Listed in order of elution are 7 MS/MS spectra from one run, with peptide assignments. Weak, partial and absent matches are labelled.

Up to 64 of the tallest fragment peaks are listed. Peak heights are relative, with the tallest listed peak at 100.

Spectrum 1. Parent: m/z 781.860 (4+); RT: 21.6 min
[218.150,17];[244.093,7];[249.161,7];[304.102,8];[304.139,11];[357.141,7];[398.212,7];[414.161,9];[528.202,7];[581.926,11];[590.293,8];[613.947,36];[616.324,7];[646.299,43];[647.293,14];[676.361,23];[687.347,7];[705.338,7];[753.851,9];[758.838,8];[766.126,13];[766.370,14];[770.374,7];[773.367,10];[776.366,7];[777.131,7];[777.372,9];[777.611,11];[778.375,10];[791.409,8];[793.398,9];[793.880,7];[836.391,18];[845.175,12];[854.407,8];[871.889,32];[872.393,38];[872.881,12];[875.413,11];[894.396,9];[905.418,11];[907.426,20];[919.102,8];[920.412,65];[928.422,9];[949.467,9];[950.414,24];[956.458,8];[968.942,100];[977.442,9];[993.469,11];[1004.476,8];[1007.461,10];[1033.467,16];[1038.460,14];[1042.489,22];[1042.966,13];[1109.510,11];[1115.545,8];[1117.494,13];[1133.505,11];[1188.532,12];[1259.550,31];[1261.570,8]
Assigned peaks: 218.150 [y2 +AK]; 676.361 [y8]; 836.391 [y9 +C(+57.02)]; 907.426 [y10 +A]; 1038.460 [y11 +M]; 1109.510 [y12 +A]; 854.407 [y18++]; 950.414 [b18++]; 1042.489 [b20++ +LA]; 1033.467 [b20-H2O++]
Ranked matches:
- MGTLQHSSSSERP(+15.99)GQGENLAMAC(+57.02)GSGGLSAK selected as M+3, probability 55%
- M(+15.99)GTLQHSSSSERPGQGENLAMAC(+57.02)GSGGLSAK selected as M+3, probability 30%
Positional isomers that this scan does not fully resolve.

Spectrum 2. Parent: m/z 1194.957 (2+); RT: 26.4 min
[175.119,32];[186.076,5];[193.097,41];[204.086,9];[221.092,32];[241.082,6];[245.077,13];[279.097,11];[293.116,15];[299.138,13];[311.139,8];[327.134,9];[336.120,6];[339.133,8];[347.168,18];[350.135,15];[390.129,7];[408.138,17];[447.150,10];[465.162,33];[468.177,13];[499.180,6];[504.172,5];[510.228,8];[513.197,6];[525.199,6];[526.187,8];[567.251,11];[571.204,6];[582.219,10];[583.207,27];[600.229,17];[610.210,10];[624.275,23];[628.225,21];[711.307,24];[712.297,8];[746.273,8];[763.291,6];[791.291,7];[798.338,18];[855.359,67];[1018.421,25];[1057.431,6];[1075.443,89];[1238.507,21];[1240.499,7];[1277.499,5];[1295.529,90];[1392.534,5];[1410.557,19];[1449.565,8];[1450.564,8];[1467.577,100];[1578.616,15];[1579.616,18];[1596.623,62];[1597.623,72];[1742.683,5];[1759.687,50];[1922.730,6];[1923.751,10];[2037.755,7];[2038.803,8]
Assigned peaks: 175.119 [y1 +R]; 347.168 [y3 +GD]; 510.228 [y4 +Y]; 567.251 [y5 +G]; 624.275 [y6 +G]; 711.307 [y7 +S]; 798.338 [y8 +S]; 855.359 [y9 +G]; 1018.421 [y10 +Y]; 1075.443 [y11 +G]; 1238.507 [y12 +Y]; 1295.529 [y13 +G]; 1410.557 [y14 +D]; 1467.577 [y15 +G]; 1596.623 [y16 +E]; 1759.687 [y17 +Y]; 1922.730 [y18 +Y]; 221.092 [b2 +GY]; 350.135 [b3 +E]; 465.162 [b4 +D]; 628.225 [b5 +Y]; 791.291 [b6 +Y]; 1057.431 [y11-H2O]; 1392.534 [y14-H2O]; 1449.565 [y15-H2O]; 1450.564 [y15-NH3]; 1578.616 [y16-H2O]; 447.150 [b4-H2O]; 610.210 [b5-H2O]; 193.097 [a2]; 600.229 [a5]; 763.291 [a6]; 245.077 [internal ED]; 279.097 [internal DY]; 299.138 [internal YY-CO]; 327.134 [internal YY]; 336.120 [internal DGY]; 390.129 [internal YED-H2O]; 408.138 [internal YED]; 513.197 [internal YYEG]; 571.204 [internal YEDY]; 1579.616 [y16-H2O isotope]; 1597.623 [y16 isotope]
Ranked matches:
- GYEDYYEGDGYGYGSSGGYGDR selected as M+2, probability 99%

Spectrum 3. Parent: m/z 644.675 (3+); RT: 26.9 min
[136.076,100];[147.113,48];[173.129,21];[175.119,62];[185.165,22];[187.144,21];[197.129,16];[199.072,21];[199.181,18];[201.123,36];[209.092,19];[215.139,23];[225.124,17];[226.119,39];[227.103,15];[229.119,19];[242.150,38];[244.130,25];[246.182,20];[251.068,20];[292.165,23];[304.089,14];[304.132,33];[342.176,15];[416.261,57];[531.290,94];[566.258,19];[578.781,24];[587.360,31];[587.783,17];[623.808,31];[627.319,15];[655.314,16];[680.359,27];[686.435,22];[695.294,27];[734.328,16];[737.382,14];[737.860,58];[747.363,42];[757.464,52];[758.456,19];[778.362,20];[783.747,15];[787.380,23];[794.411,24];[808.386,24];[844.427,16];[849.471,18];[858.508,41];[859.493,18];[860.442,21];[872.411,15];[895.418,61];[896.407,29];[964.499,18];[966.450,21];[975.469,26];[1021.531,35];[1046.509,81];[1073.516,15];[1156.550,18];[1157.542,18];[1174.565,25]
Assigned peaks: 175.119 [y1 +R]; 416.261 [y3 +LQ]; 531.290 [y4 +D]; 757.464 [y6 +IL]; 858.508 [y7 +T]; 737.382 [y12++]; 244.130 [b2 +DK]; 1073.516 [b9]; 1174.565 [b10 +T]; 587.783 [b10++]; 226.119 [b2-H2O]; 227.103 [b2-NH3]; 1156.550 [b10-H2O]; 1157.542 [b10-NH3]; 578.781 [b10-H2O++]
Ranked matches:
- DKTLKENDETILDLQR selected as M+1, probability 90%

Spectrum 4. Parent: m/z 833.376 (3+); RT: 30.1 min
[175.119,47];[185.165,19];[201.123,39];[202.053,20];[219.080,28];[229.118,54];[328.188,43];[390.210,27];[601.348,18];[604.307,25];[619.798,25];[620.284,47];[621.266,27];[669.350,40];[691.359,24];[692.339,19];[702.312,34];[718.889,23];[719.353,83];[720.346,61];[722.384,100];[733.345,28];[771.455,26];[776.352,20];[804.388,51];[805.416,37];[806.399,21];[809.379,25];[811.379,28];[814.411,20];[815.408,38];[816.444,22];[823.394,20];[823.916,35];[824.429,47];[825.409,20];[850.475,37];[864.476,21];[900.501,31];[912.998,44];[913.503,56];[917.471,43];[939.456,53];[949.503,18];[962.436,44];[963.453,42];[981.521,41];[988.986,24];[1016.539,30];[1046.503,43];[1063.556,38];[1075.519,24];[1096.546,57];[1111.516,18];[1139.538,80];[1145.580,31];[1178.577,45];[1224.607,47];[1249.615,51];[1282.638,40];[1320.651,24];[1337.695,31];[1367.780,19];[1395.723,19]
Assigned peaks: 175.119 [y1 +R]; 390.210 [y3 +TN]; 604.307 [y5 +VD]; 733.345 [y6 +E]; 804.388 [y7 +A]; 917.471 [y8 +I]; 1016.539 [y9 +V]; 1145.580 [y10 +E]; 1282.638 [y11 +H]; 1395.723 [y12 +L]; 939.456 [y16++]; 988.986 [y17++ +V]; 1046.503 [y18++ +D]; 1139.538 [y20++ +GE]; 219.080 [b2 +AM(+15.99)]; 811.379 [parent-CH4SO+++]
Ranked matches:
- AM(+15.99)GEDVSEEHLHEVIAEVDTNR selected as M+2, probability 90%

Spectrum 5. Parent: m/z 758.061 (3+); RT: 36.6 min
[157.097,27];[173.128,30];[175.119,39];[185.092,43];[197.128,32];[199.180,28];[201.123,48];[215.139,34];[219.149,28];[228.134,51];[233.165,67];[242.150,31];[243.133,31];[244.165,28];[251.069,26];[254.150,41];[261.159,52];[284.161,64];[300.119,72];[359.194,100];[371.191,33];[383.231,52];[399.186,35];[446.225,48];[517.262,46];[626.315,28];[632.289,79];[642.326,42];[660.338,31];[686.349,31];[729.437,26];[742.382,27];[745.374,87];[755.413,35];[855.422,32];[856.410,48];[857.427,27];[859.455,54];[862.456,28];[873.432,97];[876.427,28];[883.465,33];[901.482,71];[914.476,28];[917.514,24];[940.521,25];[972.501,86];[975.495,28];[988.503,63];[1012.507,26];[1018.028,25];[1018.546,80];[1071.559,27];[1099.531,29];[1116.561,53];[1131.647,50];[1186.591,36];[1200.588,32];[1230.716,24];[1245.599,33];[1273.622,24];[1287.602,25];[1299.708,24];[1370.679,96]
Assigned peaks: 359.194 [y3 +PDK]; 446.225 [y4 +S]; 517.262 [y5 +A]; 632.289 [y6 +D]; 745.374 [y7 +I]; 873.432 [y8 +Q]; 972.501 [y9 +V]; 1071.559 [y10 +V]; 1186.591 [y11 +D]; 1273.622 [y12 +S]; 1370.679 [y13 +P]; 261.159 [b2 +FL]; 660.338 [b7]; 901.482 [b9 +LQ]; 1200.588 [b12 +PSD]; 855.422 [y8-H2O]; 856.410 [y8-NH3]; 642.326 [b7-H2O]; 755.413 [b8-H2O]; 883.465 [b9-H2O]; 233.165 [a2]; 157.097 [internal PS-CO]; 173.128 [internal SL-CO]; 185.092 [internal PS]; 201.123 [internal SL]; 228.134 [internal VQ]; 242.150 [internal LQ]; 300.119 [internal PSD]; 399.186 [internal PSDV]; 626.315 [internal PSDVVQ]
Ranked matches:
- FLASGPSLQPSDVVQIDASPDK selected as M+1, probability 99%

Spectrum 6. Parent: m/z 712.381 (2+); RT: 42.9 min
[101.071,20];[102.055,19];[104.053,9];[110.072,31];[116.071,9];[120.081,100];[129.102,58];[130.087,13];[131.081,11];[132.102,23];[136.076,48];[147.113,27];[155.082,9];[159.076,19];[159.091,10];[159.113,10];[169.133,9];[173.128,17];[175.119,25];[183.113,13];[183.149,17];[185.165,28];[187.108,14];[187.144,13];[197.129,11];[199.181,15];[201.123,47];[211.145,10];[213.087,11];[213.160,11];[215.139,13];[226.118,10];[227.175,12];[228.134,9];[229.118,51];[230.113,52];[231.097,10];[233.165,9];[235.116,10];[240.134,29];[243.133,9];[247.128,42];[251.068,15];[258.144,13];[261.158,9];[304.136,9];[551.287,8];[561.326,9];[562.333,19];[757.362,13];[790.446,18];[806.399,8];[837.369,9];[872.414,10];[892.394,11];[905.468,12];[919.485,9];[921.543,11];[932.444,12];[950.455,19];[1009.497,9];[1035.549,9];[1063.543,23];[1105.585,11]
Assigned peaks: 132.102 [y1 +L]; 247.128 [y2 +D]; 921.543 [y8]; 159.076 [b2 +AS]; 258.144 [b3 +V]; 837.369 [b8]; 950.455 [b9 +L]; 1063.543 [b10 +L]; 229.118 [y2-H2O]; 240.134 [b3-H2O]; 932.444 [b9-H2O]; 131.081 [a2]; 1035.549 [a10]; 562.333 [internal PHTLL]; 102.055 [E immonium]; 110.072 [H immonium]
Ranked matches:
- ASVEDPHTLLLDL selected as M+1, probability 99%

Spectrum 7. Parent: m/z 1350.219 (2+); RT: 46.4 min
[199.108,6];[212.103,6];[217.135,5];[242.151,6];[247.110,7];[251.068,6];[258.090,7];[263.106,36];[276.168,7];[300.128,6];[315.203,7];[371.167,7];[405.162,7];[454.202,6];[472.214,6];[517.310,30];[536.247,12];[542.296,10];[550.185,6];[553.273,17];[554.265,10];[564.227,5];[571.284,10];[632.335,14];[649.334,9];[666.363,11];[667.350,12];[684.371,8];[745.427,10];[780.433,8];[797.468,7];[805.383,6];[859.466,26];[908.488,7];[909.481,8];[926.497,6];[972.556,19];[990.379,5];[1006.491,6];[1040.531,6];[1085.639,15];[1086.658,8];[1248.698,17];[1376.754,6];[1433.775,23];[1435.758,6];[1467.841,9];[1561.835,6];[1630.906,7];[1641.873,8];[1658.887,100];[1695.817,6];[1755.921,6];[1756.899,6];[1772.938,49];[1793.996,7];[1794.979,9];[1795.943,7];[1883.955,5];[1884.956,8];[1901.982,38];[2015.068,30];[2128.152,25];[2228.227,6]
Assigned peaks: 276.168 [y2 +TR]; 517.310 [y4 +QL]; 632.335 [y5 +D]; 745.427 [y6 +L]; 859.466 [y7 +N]; 972.556 [y8 +L]; 1085.639 [y9 +L]; 1248.698 [y10 +Y]; 1376.754 [y11 +Q]; 1433.775 [y12 +G]; 1561.835 [y13 +Q]; 1658.887 [y14 +P]; 1772.938 [y15 +N]; 1901.982 [y16 +E]; 2015.068 [y17 +L]; 2128.152 [y18 +L]; 300.128 [b3 +GNQ]; 371.167 [b4 +A]; 472.214 [b5 +T]; 571.284 [b6 +V]; 684.371 [b7 +L]; 926.497 [b9 +LE]; 1040.531 [b10 +N]; 1641.873 [y14-NH3]; 1755.921 [y15-NH3]; 1883.955 [y16-H2O]; 1884.956 [y16-NH3]; 454.202 [b5-H2O]; 553.273 [b6-H2O]; 554.265 [b6-NH3]; 666.363 [b7-H2O]; 667.350 [b7-NH3]; 780.433 [b8-NH3]; 908.488 [b9-H2O]; 909.481 [b9-NH3]; 212.103 [internal NP]; 242.151 [internal QL]
Ranked matches:
- GNQATVLLENPQGQYLLNLDQLTR selected as M+1, probability 99%

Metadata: Sample origin: Pocillopora acuta. Recorded for this sample: material: whole larvae (pool of 10); time: planula larva. Proteolysis was carried out with trypsin. Precursors were fragmented using HCD; instrument: Q Exactive HF.